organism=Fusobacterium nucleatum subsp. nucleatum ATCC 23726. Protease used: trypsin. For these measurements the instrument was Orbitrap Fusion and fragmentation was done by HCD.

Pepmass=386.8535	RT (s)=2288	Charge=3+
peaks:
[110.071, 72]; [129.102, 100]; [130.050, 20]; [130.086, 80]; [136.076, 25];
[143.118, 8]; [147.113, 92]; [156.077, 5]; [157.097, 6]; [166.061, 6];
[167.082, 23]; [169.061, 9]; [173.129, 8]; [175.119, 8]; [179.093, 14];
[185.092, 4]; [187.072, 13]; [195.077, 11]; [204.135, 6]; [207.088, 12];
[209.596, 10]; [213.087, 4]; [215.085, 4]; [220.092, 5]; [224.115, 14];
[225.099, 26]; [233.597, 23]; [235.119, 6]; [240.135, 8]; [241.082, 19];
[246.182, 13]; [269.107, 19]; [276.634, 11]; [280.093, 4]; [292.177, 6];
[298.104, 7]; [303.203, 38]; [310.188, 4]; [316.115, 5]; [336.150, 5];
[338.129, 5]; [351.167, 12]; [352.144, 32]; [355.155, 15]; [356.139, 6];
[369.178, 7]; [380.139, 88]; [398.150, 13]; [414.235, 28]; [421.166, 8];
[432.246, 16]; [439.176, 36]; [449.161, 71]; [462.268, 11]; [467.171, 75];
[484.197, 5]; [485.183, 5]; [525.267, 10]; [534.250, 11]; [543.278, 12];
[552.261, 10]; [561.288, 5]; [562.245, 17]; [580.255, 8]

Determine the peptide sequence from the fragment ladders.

The uncharged mass of the precursor at m/z 386.8535 (3+) is 1157.539 Da.

Here is the y series, read from the C-terminus and starting from water plus a proton (19.018):
y1 147.113: +128.095 = K
y2 246.182: +99.069 = V
y3 303.203: +57.021 = G
y4 432.246: +129.043 = E
y5 561.288: +129.042 = E
Remaining mass between the last y ion and MH+: 597.26 = unidentified residues

Beginning at a proton (1.007), read the b ions from the N-terminus:
b 398.150: +397.143 = unidentified residues
b 485.183: +87.033 = S

From b 485.183, y 561.288 and the neutral mass: 113.08 = L/I

Result: <397.143>SLEEGVK, incomplete where a mass is shown. L is written for L/I.

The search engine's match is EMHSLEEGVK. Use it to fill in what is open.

- EMH: calculated 397.142, observed 397.143
The peptide's calculated mass is 1157.539 Da.

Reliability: firm, 99%
Peak identities:
y(1)-H2O	129.102
y(1)	147.113
b(3)-H2O	380.139
y(1)-NH3	130.086
b(4)-H2O	467.171
imm(H)	110.071
y(3)	303.203
y(4)-H2O	414.235
internal HS	225.099
internal MH	269.107
y(4)	432.246
b(6)-H2O^2+	355.155
y(2)	246.182
b(3)	398.150
internal EG	187.072
y(5)-H2O	543.278
internal HS-H2O	207.088
internal EG-H2O	169.061
b(5)-H2O	580.255
internal EEG-H2O	298.104
internal MHS	356.139
internal GV	157.097
internal MHS-H2O	338.129
internal EEG	316.115
y(5)	561.288
b(4)	485.183